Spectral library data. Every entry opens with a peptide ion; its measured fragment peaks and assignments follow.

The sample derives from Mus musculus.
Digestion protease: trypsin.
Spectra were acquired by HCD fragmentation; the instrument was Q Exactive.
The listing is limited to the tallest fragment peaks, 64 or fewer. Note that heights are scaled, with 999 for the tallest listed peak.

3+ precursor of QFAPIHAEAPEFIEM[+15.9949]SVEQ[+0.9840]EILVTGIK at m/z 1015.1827
1130.63 999 (y10)
418.26 798 (y4)
948.46 651 (b9-NH3)
517.33 538 (y5)
965.48 511 (b9)
1316.73 499 (y12)
1001.59 460 (y9)
1174.54 443 (b11-NH3)
1338.64 416 (b12)
1321.62 407 (b12-NH3)
227.10 391 (internal PE)
630.42 386 (y6)
669.82 342 (b12++)
317.22 342 (y3)
877.42 332 (b8-NH3)
872.54 319 (y8)
1434.70 288 (b13-NH3)
1129.64 267
743.50 259 (y7)
1229.70 256 (y11)
302.89 244
1191.57 241 (b11)
587.28 239 (b11-H2O++)
1399.77 238 (y13-CH4SO)
374.17 236 (internal PEF)
347.17 231 (b3)
331.21 227
619.32 221 (internal PIHAEA)
243.13 220 (internal IE)
947.47 219 (b9-H2O)
259.07 210
223.11 203
943.49 201
1451.72 199 (b13)
1047.59 196
660.82 195 (b12-H2O++)
1298.72 195 (y12-H2O)
1592.81 190 (y14)
346.11 188
1315.74 185
596.29 184 (b11++)
262.15 183
573.29 180
251.10 178
1112.62 174 (y10-H2O)
212.10 167
726.37 167 (b13++)
1320.63 163 (b12-H2O)
1580.77 158 (b14)
276.13 157 (b2)
260.20 155 (y2)
1528.81 155 (y14-CH4SO)
1563.74 154 (b14-NH3)
280.16 153
916.45 149
1463.76 138 (y13)
881.35 134
254.11 125
233.16 125
1293.62 123
694.37 123 (b6)
282.18 122 (internal API)
690.35 119
783.44 116
Probability correct: 0.99

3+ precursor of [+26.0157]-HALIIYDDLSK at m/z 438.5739
136.08 999 (immonium Y)
348.20 872 (b3)
461.29 643 (b4)
235.12 515 (b2)
433.29 288 (a4)
302.88 279
120.08 277
234.14 274 (y2)
514.37 262
577.28 255 (y5)
740.35 254 (y6)
394.12 242 (internal YDD)
401.29 193
516.29 165
129.10 160 (y1-H2O)
175.12 160
91.05 155
183.15 154
271.12 150
320.21 146 (a3)
613.44 137
462.26 127 (y4)
147.11 120 (y1)
110.07 117 (immonium H)
119.05 110
288.20 106
104.05 105
574.37 102 (b5)
133.09 100
185.16 94
687.45 91
164.08 91 (b1)
255.14 74
130.07 73
130.09 72 (y1-NH3)
347.23 71 (y3)
201.12 68 (internal LS)
244.16 67
403.20 66
159.09 63
104.11 61
207.12 61 (a2)
216.13 60 (y2-H2O)
666.38 60
102.06 59
601.25 59
498.29 59
223.11 58
762.39 57
158.09 57
395.48 57
551.31 56
143.12 56
1076.81 53
1176.18 52
336.35 52
213.09 51
90.94 51
153.20 51
173.13 51 (internal LS-CO)
319.11 51
222.40 51
105.44 49
866.13 48
Probability correct: 0.85